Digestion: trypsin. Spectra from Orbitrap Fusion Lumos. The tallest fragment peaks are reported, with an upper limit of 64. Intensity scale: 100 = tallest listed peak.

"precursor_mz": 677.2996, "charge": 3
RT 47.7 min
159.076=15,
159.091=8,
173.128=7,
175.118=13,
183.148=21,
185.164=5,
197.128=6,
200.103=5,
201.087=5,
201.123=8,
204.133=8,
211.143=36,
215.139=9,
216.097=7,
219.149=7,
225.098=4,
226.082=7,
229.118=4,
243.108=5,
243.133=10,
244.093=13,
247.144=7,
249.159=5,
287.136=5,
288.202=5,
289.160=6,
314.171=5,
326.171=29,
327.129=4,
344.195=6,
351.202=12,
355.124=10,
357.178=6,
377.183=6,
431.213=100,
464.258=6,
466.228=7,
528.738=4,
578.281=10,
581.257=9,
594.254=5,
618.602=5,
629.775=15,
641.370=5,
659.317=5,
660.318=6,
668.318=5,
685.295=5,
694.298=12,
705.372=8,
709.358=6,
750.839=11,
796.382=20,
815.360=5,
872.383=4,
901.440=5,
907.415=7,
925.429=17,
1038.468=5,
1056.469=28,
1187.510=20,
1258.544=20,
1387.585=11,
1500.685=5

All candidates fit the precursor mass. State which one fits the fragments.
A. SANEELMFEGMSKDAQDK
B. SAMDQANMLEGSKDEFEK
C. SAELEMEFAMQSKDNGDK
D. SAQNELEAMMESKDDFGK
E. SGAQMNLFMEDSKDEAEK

Answer: D
Compare the matched b and y ions: 1 for A, 1 for B, 4 for C, 21 for D and 1 for E.

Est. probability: 99%
Explained peaks:
  159.076 b2
  204.133 y2
  287.136 b3
  314.171 int(LEA)
  351.202 y3
  357.178 int(NEL)
  466.228 y4
  528.738 y9 2+
  581.257 y5
  594.254 y10 2+
  629.775 y11 2+
  685.295 y12-H2O 2+
  694.298 y12 2+
  709.358 y6
  750.839 y13 2+
  796.382 y7
  815.360 y14 2+
  872.383 y15 2+
  907.415 y8-H2O
  925.429 y8
  1038.468 y9-H2O
  1056.469 y9
  1187.510 y10
  1258.544 y11
  1387.585 y12
  1500.685 y13